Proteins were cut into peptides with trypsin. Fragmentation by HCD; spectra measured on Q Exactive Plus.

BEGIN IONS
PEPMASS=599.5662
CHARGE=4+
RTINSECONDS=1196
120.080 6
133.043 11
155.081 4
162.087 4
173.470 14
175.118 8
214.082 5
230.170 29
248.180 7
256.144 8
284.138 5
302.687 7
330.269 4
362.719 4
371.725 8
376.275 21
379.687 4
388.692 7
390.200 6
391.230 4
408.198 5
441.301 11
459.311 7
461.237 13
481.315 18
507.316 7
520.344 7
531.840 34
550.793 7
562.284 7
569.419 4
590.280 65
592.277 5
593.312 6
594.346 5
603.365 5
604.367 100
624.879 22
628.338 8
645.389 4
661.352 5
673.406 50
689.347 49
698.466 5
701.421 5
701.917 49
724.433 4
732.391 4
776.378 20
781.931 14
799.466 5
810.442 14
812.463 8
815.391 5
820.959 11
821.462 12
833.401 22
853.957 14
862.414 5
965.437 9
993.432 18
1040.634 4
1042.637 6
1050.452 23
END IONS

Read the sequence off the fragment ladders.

Charge 4+ and m/z 599.5662 put the neutral mass of the precursor at 2394.236 Da.

Stepping through the y ions from the C-terminus, beginning from water plus a proton (19.018):
y1 376.275: +357.257 = K(+229.16)
y2 507.316: +131.041 = M
y3 604.367: +97.051 = P
The gap from the last y ion to the whole peptide (MH+) is 1790.88, which corresponds to a gap, left open

Reading from the N-terminal end, the b series starts at a proton (1.007):
b1 390.200: +389.193 = C(+57.02) with the terminal +229.16
b2 461.237: +71.037 = A
b3 590.280: +129.043 = E
b4 689.347: +99.067 = V
b5 776.378: +87.031 = S
b6 833.401: +57.023 = G
b7 993.432: +160.031 = C(+57.02)
b8 1050.452: +57.020 = G

b 1050.452 plus y 604.367 differs from the neutral mass plus two protons by 741.43 = a gap, left open

These singly charged ions give only part of the sequence: [TMT6plex]-C[Carbamidomethyl]AEVSGC[Carbamidomethyl]G{741.43}PMK[TMT6plex].

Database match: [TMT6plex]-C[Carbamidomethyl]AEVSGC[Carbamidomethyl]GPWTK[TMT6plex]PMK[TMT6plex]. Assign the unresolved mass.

741.43 = PWTK[TMT6plex] (calculated 741.438)
The whole peptide comes to 2394.247 Da, against 2394.236 measured.

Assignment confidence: 99%
Identified fragments:
imm(C(cam)): 133.043
internal GP: 155.081
intact tag: 230.170
internal PW-28: 256.144
internal PW: 284.138
y3^2+: 302.687
y1: 376.275
b1: 390.200
internal TK[TMT6plex]-18: 441.301
internal TK[TMT6plex]: 459.311
b2: 461.237
y4^2+: 481.315
y2: 507.316
y5^2+: 531.840
a3: 562.284
b3: 590.280
y3: 604.367
y6^2+: 624.879
internal WTK[TMT6plex]: 645.389
a4: 661.352
y7^2+: 673.406
b4: 689.347
y8^2+: 701.917
b5: 776.378
y9^2+: 781.931
y10^2+: 810.442
b6-18: 815.391
b6: 833.401
y11^2+: 853.957
a7: 965.437
b7: 993.432
b8: 1050.452